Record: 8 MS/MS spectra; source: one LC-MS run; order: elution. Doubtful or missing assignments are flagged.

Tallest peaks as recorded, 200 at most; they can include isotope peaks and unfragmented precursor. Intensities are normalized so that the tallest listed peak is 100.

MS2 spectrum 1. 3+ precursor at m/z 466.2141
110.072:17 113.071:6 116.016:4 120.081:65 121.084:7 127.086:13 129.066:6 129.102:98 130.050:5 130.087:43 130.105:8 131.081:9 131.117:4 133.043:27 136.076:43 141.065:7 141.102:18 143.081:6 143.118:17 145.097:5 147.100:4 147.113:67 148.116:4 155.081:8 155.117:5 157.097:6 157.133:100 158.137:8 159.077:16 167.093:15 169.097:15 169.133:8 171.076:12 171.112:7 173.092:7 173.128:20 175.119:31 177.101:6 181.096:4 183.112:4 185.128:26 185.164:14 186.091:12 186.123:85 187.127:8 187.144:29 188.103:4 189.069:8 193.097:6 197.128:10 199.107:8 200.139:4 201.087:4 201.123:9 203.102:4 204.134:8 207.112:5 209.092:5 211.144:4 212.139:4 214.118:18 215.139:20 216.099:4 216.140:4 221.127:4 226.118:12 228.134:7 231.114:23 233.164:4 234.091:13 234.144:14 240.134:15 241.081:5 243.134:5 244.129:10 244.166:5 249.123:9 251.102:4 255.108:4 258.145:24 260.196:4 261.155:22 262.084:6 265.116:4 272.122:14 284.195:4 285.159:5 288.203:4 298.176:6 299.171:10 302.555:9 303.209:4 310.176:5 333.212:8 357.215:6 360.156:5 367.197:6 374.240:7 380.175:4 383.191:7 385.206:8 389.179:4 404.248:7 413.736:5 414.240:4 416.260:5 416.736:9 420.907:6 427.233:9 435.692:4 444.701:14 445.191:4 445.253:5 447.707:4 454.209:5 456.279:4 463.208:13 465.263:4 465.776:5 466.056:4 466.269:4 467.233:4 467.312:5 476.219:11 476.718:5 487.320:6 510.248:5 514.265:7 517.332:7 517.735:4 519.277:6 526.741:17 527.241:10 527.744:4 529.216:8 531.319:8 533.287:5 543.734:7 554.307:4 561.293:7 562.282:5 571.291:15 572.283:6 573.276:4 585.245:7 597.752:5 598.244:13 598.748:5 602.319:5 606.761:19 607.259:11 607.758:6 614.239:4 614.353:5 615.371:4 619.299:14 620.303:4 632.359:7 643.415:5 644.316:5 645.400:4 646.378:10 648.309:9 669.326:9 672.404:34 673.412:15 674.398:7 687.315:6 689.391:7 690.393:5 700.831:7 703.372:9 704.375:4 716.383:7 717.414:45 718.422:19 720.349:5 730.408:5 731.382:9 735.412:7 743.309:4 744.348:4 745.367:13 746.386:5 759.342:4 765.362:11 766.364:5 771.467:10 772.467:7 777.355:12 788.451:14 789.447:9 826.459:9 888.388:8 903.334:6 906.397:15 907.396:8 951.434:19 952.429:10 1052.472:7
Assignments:
mz,ion
147.113,y1 +K
310.176,y2 +Y
367.197,y3 +G
514.265,y4 +F
571.291,y5 +G
765.362,y6 +H(+57.02)
383.191,y6^2
447.707,y7^2 +E
951.434,y8 +G
476.219,y8^2
1052.472,y9 +T
526.741,y9^2
606.761,y10^2 +C(+57.02)
185.128,b2 +AL
129.102,y1-H2O
130.087,y1-NH3
249.123,y4-NH3^2
517.735,y9-H2O^2
597.752,y10-H2O^2
598.244,y10-NH3^2
157.133,a2
110.072,immonium H
120.081,immonium F
133.043,immonium C(cam)
136.076,immonium Y
121.084,immonium F 13C
130.105,y1-H2O 13C
148.116,y1 13C
158.137,a2 13C
476.718,y8^2 13C
527.241,y9^2 13C
527.744,y9^2 13C2
598.748,y10-NH3^2 13C
607.259,y10^2 13C
607.758,y10^2 13C2
766.364,y6 13C
952.429,y8 13C
Best candidate: ALC(+57.02)TGEH(+57.02)GFGYK - 90%
Chemical formula: C61H89N17O19S; Taxon: Tenebrio molitor; Stretches of unproven order: A1-L2

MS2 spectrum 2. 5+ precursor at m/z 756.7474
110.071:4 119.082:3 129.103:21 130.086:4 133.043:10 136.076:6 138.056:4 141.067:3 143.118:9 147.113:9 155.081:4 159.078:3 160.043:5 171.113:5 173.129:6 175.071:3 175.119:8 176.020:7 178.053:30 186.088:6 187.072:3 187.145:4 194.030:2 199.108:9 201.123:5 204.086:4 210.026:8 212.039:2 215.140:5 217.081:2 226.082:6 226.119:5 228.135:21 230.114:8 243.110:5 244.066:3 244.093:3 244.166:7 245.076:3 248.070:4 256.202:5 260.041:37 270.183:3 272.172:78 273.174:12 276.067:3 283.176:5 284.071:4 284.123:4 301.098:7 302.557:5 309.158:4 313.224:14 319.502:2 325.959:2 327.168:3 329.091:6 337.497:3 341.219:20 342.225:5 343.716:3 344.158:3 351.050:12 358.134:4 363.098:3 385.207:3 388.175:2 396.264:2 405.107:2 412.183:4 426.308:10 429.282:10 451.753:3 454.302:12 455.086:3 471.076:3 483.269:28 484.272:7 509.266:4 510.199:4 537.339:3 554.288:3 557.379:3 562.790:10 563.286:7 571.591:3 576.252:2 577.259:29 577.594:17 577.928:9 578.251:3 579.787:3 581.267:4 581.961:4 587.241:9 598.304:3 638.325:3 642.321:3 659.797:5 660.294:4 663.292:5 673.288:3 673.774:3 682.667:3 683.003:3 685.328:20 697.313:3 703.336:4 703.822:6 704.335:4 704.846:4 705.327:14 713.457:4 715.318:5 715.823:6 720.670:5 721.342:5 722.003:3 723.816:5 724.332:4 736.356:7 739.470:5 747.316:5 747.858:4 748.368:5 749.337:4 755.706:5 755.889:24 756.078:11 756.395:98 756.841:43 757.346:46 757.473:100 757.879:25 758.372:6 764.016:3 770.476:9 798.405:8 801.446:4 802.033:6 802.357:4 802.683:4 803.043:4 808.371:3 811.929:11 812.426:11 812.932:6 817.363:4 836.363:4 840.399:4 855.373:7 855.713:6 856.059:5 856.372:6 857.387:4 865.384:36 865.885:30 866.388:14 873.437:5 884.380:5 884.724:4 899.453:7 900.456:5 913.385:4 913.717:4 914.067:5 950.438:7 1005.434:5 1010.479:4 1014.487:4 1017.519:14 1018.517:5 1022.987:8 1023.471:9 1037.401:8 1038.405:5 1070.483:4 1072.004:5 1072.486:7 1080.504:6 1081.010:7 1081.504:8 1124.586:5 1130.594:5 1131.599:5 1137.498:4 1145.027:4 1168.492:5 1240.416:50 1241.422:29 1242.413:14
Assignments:
mz,ion
147.113,y1 +K
429.282,y4 +PGK
557.379,y5 +K
343.716,y6^2 +E
801.446,y7 +D
451.753,y8^2 +T
1017.519,y9 +D
509.266,y9^2
1130.594,y10 +I
1022.987,y18^2
1080.504,y19^2 +N(+0.98)
720.670,y19^3
1145.027,y20^2 +E
802.033,y21^3 +D
855.373,y22^3 +C(+57.02)
884.380,y23^3 +S
913.385,y24^3 +S
171.113,b2 +LG
228.135,b3 +G
341.219,b4 +L
454.302,b5 +I
1168.492,b32^3
129.103,y1-H2O
130.086,y1-NH3
1014.487,y18-NH3^2
1072.004,y19-NH3^2
537.339,b6-H2O
143.118,a2
313.224,a4
426.308,a5
133.043,immonium C(cam)
342.225,b4 13C
855.713,y22^3 13C
913.717,y24^3 13C
1018.517,y9 13C
1081.010,y19^2 13C
1081.504,y19^2 13C2
1131.599,y10 13C
Best candidate: LGGLITQNQDSSC(+57.02)DEN(+0.98)GQDEKNNEIDTDEKPGKK via the M+2 peak - 55%; alternatively LGGLITQNQDSSC(+57.02)DENGQDEKN(+0.98)NEIDTDEKPGKK via the M+2 peak - 15%; alternatively LGGLITQNQDSSC(+57.02)DENGQDEKNN(+0.98)EIDTDEKPGKK via the M+2 peak - 15%
Taxon: Tenebrio molitor

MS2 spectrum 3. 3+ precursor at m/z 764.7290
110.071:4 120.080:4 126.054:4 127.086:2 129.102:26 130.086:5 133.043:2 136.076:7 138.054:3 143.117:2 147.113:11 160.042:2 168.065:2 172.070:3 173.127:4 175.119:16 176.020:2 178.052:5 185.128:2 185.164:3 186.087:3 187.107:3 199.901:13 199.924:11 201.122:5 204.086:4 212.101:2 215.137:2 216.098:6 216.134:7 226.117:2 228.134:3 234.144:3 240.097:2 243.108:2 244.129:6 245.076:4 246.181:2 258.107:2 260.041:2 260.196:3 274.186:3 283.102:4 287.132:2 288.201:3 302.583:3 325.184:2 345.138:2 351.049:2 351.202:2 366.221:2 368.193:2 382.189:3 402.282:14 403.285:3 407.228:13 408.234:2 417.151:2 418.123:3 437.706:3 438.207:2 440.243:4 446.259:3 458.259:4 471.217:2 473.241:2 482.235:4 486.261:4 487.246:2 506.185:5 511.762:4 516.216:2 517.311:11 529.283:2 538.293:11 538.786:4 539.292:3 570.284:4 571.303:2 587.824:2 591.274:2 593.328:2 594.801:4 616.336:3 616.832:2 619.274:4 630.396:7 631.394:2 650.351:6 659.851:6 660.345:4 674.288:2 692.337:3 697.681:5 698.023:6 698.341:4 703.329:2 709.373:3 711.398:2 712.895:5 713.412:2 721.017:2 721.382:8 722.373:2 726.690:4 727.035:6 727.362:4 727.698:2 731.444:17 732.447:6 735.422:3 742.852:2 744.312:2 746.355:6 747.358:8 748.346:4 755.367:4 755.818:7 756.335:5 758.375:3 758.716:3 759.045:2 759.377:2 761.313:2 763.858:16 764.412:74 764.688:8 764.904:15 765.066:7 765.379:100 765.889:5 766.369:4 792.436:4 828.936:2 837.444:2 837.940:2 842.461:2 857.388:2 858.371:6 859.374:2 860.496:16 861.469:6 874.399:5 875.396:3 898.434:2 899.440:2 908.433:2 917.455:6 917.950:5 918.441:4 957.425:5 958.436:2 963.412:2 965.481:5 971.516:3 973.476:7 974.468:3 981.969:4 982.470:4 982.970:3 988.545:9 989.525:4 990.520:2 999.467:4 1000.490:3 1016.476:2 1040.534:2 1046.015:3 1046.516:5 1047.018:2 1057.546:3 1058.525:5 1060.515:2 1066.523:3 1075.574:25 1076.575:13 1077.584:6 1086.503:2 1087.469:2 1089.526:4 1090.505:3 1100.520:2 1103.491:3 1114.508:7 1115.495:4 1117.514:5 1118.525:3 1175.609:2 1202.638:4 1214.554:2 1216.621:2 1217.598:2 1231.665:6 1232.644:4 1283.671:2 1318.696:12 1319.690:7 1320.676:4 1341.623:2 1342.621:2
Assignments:
mz,ion
175.119,y1 +R
274.186,y2 +V
402.282,y3 +K
517.311,y4 +D
630.396,y5 +I
731.444,y6 +T
366.221,y6^2
860.496,y7 +E
988.545,y8 +Q
1075.574,y9 +S
538.293,y9^2
587.824,y10^2 +V
1231.665,y11 +G
616.336,y11^2
1318.696,y12 +S
659.851,y12^2
709.373,y13^2 +V
837.444,y15^2 +QQ
917.455,y16^2 +C(+57.02)
981.969,y17^2 +E
1046.015,y18^2 +K
1089.526,y19^2 +S
201.122,b2 +IS
458.259,b4 +KE
746.355,b6 +C(+57.02)Q
874.399,b7 +Q
437.706,b7^2
973.476,b8 +V
487.246,b8^2
1060.515,b9 +S
1117.514,b10 +G
1216.621,b11 +V
842.461,y7-H2O
971.516,y8-NH3
486.261,y8-NH3^2
1057.546,y9-H2O
529.283,y9-H2O^2
828.936,y15-NH3^2
440.243,b4-H2O
857.388,b7-NH3
1100.520,b10-NH3
1000.490,b18-H2O^2
173.127,a2
758.375,precursor-H2O^3
226.117,int. VSG-H2O
244.129,int. VSG
345.138,int. SQE
133.043,immonium C(cam)
403.285,y3 13C
438.207,b7^2 13C
631.394,y5 13C
732.447,y6 13C
747.358,b6 13C
758.716,precursor-H2O^3 13C
759.045,precursor-H2O^3 13C2
759.377,precursor-H2O^3 13C3
837.940,y15^2 13C
875.396,b7 13C
917.950,y16^2 13C
982.470,y17^2 13C
982.970,y17^2 13C2
1046.516,y18^2 13C
1047.018,y18^2 13C2
1076.575,y9 13C
1077.584,y9 13C2
1118.525,b10 13C
1319.690,y12 13C
Best candidate: ISKEC(+57.02)QQVSGVSQETIDKVR via the M+1 peak - 99%
Chemical formula: C94H163N29O35S; Stretches of unproven order: none

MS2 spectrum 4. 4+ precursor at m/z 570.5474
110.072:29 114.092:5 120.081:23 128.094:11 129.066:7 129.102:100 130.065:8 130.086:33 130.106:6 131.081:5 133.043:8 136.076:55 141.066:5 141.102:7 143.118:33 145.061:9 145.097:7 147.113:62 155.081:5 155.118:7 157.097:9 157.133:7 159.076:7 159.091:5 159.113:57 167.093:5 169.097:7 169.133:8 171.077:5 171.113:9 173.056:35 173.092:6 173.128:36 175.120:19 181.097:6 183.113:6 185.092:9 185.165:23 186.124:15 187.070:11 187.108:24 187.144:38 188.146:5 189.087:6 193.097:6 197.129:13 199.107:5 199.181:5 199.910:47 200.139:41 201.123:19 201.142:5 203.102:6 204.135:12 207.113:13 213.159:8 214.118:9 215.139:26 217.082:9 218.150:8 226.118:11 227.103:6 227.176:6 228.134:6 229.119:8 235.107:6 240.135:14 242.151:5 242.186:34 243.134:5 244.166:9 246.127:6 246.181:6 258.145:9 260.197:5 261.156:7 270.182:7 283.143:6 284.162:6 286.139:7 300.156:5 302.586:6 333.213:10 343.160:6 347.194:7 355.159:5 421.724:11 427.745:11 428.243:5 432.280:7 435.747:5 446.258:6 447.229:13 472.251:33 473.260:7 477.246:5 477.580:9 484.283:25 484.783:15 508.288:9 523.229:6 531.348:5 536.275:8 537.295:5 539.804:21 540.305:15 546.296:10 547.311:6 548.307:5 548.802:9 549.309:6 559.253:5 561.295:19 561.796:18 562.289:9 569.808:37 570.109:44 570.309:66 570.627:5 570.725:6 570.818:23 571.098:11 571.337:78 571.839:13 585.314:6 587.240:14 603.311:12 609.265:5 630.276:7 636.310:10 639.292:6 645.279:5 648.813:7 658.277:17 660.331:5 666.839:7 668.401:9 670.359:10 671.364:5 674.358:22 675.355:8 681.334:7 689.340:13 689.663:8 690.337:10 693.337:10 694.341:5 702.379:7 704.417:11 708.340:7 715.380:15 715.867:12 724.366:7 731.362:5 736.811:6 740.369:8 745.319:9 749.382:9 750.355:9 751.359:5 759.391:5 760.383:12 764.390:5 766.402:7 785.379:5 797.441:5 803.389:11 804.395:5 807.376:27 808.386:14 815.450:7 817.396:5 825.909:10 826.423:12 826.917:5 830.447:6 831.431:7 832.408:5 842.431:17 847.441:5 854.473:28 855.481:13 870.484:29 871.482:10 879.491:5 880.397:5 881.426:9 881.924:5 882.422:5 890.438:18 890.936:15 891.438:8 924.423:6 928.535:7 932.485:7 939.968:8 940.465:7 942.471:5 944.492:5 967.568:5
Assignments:
mz,ion
147.113,y1 +K
204.135,y2 +G
261.156,y3 +G
131.081,y3^2
472.251,y5 +PN
715.380,y7 +KD
536.275,y10^2 +EVQ
825.909,y15^2
890.438,y16^2 +E
939.968,y17^2 +V
187.108,b2 +SV
603.311,b16^3
129.102,y1-H2O
130.086,y1-NH3
186.124,y2-H2O
817.396,y15-NH3^2
881.426,y16-H2O^2
169.097,b2-H2O
660.331,b12-H2O^2
159.113,a2
286.139,int. VEG
110.072,immonium H
130.106,y1-H2O 13C
881.924,y16-H2O^2 13C
882.422,y16-H2O^2 13C2
890.936,y16^2 13C
891.438,y16^2 13C2
940.465,y17^2 13C
Best candidate: SVITVEGNTLH(+57.02)EVQKDPNGGK - 60%

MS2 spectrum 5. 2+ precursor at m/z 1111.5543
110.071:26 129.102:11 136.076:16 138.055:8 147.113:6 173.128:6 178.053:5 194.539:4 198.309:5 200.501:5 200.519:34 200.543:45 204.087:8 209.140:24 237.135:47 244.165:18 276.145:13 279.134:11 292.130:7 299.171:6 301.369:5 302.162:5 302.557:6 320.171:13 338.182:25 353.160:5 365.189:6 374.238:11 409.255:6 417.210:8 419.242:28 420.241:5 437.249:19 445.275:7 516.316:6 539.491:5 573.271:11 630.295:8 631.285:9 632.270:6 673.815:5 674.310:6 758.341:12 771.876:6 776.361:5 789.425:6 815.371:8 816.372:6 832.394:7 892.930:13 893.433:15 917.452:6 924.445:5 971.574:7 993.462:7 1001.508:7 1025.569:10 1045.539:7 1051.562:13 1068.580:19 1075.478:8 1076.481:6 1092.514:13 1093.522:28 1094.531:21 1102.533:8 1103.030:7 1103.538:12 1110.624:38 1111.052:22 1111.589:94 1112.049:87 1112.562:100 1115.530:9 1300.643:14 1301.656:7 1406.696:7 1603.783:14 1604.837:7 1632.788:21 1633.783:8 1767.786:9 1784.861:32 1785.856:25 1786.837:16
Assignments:
mz,ion
147.113,y1 +K
374.238,y3 +NL
445.275,y4 +A
516.316,y5 +A
789.425,y7 +SW
1001.508,y9 +PD
1115.530,y10 +N
1300.643,y12 +GK
1784.861,y17
892.930,y17^2
237.135,b2 +HV
338.182,b3 +T
437.249,b4 +V
924.445,b18^2
129.102,y1-H2O
320.171,b3-H2O
419.242,b4-H2O
209.140,a2
409.255,a4
1102.533,precursor-NH3^2
1111.052,precursor^2
299.171,int. ANL
110.071,immonium H
893.433,y17^2 13C
1103.030,precursor-NH3^2 13C
1103.538,precursor-NH3^2 13C2
1301.656,y12 13C
1785.856,y17 13C
Best candidate: HVTVPGNTDGKNPDSWAANLK via the M+1 peak - 99%
Chemical formula: C96H149N29O32; Taxon: Tenebrio molitor; Stretches of unproven order: H1-V2, P5-D9, G10-K11, P13-D14, S15-W16, N19-L20

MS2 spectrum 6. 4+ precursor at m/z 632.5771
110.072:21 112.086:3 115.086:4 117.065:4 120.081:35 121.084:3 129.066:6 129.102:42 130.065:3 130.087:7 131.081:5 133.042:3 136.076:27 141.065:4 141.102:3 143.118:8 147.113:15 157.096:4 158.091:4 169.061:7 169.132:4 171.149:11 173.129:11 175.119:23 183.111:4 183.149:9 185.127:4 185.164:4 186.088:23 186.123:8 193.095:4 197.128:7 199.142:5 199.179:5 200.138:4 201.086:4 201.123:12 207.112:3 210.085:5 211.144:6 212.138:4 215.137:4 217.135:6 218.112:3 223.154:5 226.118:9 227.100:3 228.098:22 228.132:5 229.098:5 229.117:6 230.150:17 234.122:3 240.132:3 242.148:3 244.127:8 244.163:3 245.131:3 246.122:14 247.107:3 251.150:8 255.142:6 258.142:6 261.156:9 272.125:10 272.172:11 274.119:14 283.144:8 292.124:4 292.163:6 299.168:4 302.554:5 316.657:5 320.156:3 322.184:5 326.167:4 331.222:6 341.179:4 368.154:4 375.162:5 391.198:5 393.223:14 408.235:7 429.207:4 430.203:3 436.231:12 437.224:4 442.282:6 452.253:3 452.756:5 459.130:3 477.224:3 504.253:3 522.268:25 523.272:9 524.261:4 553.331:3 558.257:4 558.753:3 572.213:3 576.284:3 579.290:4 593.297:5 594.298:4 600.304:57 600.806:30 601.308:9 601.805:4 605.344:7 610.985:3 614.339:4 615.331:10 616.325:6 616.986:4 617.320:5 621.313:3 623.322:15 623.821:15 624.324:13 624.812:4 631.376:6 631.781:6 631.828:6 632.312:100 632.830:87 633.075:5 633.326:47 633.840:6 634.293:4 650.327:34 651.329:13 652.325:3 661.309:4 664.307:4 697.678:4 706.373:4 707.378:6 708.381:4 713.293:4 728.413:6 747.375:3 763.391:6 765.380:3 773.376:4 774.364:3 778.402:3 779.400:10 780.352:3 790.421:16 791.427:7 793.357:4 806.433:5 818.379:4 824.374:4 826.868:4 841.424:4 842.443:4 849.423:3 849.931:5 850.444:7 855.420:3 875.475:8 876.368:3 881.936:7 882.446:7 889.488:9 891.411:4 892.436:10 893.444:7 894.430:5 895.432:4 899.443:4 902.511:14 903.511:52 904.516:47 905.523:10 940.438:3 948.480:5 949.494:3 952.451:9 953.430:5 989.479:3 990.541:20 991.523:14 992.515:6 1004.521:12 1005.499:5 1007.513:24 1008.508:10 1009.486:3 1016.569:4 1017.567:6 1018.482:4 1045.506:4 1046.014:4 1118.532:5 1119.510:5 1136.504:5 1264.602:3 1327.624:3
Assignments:
mz,ion
175.119,y1 +R
322.184,y2 +F
393.223,y3 +A
522.268,y4 +E
650.327,y5 +Q
892.436,y7 +EI
1136.504,y9 +ED
1264.602,y10 +K
826.868,y13^2 +DIC(+57.02)
186.088,b2 +GQ
299.168,b3 +L
436.231,b4 +H
881.936,b15^2
504.253,y4-H2O
316.657,y5-H2O^2
989.479,y8-H2O
1118.532,y9-H2O
1119.510,y9-NH3
818.379,y13-NH3^2
169.061,b2-NH3
258.142,b5-H2O^2
158.091,a2
408.235,a4
553.331,int. PLKVD
110.072,immonium H
112.086,immonium R-NH3
120.081,immonium F
133.042,immonium C(cam)
121.084,immonium F 13C
523.272,y4 13C
651.329,y5 13C
893.444,y7 13C
Best candidate: GQLHPLKVDIC(+57.02)KEDEIQEAFR via the M+2 peak - 99%
Chemical formula: C110H177N31O35S; Taxon: Tenebrio molitor; Stretches of unproven order: G1-Q2, P5-V8, D9-C11, E13-D14

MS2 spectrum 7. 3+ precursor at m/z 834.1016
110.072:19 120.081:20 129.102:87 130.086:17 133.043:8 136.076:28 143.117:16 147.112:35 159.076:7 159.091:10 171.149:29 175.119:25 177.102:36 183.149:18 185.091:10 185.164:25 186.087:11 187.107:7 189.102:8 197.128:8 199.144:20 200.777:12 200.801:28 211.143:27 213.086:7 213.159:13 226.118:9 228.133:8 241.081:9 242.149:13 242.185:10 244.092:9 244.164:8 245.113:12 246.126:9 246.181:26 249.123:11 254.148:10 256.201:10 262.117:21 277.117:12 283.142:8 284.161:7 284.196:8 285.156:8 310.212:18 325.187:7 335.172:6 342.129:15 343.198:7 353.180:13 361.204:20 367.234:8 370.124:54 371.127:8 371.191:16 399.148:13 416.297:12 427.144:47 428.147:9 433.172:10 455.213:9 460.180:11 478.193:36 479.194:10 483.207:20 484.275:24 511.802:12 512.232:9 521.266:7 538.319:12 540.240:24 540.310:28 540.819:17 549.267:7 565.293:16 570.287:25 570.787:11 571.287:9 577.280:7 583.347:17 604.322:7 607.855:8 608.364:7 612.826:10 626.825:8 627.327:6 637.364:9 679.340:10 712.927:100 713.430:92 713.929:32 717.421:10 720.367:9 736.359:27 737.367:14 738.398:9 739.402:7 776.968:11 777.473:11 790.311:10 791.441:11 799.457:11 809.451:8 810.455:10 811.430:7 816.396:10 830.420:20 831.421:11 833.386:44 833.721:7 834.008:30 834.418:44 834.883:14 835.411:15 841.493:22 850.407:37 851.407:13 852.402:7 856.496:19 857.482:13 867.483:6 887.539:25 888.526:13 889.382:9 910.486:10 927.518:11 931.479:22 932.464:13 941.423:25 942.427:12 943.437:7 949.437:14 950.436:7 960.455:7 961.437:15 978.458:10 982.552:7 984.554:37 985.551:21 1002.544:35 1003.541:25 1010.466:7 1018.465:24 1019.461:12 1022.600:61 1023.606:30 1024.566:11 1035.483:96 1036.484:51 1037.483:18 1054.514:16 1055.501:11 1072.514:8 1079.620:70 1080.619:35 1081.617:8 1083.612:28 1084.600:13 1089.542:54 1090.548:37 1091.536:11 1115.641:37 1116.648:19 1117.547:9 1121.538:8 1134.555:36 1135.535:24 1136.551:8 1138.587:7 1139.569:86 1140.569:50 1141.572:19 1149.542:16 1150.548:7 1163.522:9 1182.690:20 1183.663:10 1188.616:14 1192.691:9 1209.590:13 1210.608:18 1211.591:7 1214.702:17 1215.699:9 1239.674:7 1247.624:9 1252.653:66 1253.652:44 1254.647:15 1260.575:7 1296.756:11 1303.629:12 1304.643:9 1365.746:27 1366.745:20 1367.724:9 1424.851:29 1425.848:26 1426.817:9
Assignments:
mz,ion
147.112,y1 +K
246.181,y2 +V
361.204,y3 +D
565.293,y5 +GF
679.340,y6 +N
736.359,y7 +G
850.407,y8 +N
978.458,y9 +Q
1035.483,y10 +G
1134.555,y11 +V
1247.624,y12 +L
199.144,b2 +VV
637.364,b6
809.451,b8 +TA
910.486,b9 +T
1139.569,b12 +GGD
570.287,b12^2
1252.653,b13 +L
626.825,b13^2
1365.746,b14 +L
129.102,y1-H2O
130.086,y1-NH3
343.198,y3-H2O
246.126,y4-NH3^2
960.455,y9-H2O
961.437,y9-NH3
1018.465,y10-NH3
791.441,b8-H2O
171.149,a2
285.156,int. VGQ
110.072,immonium H
120.081,immonium F
570.787,b12^2 13C
571.287,b12^2 13C2
627.327,b13^2 13C
737.367,y7 13C
810.455,b8 13C
851.407,y8 13C
1019.461,y10-NH3 13C
1036.484,y10 13C
1037.483,y10 13C2
1140.569,b12 13C
1141.572,b12 13C2
1253.652,b13 13C
1254.647,b13 13C2
1366.745,b14 13C
Best candidate: VVSTLHTATGGDLLVGQNGNGFDVK via the M+1 peak - 99%
Chemical formula: C108H175N31O37; Taxon: Tenebrio molitor; Stretches of unproven order: S3-H6, T7-A8, G10-D12, G21-F22

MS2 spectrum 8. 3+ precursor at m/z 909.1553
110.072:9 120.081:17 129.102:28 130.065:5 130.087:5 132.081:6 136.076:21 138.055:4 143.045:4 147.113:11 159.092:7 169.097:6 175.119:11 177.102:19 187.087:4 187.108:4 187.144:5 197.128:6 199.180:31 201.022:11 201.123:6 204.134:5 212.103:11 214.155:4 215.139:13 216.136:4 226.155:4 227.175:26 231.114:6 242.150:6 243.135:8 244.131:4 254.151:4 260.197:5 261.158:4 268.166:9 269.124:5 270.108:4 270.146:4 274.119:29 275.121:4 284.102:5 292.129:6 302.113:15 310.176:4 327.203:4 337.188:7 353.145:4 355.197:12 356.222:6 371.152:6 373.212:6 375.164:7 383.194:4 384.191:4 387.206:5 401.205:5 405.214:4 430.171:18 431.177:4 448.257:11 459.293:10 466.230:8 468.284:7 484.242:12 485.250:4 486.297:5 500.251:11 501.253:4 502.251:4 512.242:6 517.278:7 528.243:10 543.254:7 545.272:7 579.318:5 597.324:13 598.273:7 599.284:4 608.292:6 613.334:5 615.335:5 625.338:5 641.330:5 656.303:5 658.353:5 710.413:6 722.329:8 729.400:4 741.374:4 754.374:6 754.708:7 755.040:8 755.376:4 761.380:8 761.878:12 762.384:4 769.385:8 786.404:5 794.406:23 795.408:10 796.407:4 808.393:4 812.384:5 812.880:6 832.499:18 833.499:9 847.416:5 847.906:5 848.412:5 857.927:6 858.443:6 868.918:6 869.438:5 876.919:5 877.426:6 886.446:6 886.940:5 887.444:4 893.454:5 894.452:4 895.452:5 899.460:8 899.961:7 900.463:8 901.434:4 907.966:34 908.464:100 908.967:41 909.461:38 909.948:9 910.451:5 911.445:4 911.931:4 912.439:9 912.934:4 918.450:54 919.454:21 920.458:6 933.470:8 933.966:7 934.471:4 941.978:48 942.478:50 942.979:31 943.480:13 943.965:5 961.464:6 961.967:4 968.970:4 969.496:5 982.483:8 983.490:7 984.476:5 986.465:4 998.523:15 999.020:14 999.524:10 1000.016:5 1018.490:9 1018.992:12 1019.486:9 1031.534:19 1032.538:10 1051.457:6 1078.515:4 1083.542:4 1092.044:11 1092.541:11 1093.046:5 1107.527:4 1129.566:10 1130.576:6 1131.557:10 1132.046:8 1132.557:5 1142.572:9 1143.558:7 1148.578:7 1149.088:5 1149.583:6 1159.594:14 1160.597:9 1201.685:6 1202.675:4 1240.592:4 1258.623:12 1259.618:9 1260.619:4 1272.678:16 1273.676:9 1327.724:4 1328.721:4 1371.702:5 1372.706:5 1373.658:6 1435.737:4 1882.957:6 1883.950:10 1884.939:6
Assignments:
mz,ion
147.113,y1 +K
260.197,y2 +L
459.293,y4 +AQ
832.499,y7 +PYL
1129.566,y9 +C(+57.02)H
1258.623,y10 +E
1371.702,y11 +I
857.927,y14^2 +TNQ
893.454,y15^2 +A
1882.957,y16 +P
941.978,y16^2
998.523,y17^2 +I
227.175,b2 +LL
356.222,b3 +E
615.335,b6 +SAT
129.102,y1-H2O
130.087,y1-NH3
741.374,y12-H2O^2
933.470,y16-NH3^2
597.324,b6-H2O
710.413,b7-H2O
1159.594,b21-H2O^2
199.180,a2
270.146,int. PAT
384.191,int. PATN
401.205,int. LESA
110.072,immonium H
136.076,immonium Y
833.499,y7 13C
933.966,y16-NH3^2 13C
934.471,y16-NH3^2 13C2
942.478,y16^2 13C
942.979,y16^2 13C2
943.480,y16^2 13C3
999.020,y17^2 13C
999.524,y17^2 13C2
1130.576,y9 13C
1259.618,y10 13C
1260.619,y10 13C2
1372.706,y11 13C
1883.950,y16 13C
1884.939,y16 13C2
Best candidate: LLESATIIPATNQIEC(+57.02)HPYLAQLK via the M+2 peak - 99%
Chemical formula: C122H199N31O37S; Taxon: Tenebrio molitor; Stretches of unproven order: S4-T6, T11-Q13, C16-H17, P18-L20, A21-Q22

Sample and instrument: Taxonomy: Tenebrio molitor. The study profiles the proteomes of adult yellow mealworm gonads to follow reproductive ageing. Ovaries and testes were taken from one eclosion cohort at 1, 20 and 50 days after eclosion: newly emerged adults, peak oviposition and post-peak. Gonad proteins digested to peptides; EASY-nLC 1200 with C18 trap and 15 cm analytical column, 120-min gradient, Q Exactive HF, data-dependent acquisition. Experimental condition: material: ovary; time: 1 days post-eclosion. Digestion of the proteins employed trypsin. The peptide ions were fragmented by HCD; the mass spectrometer was Q Exactive HF.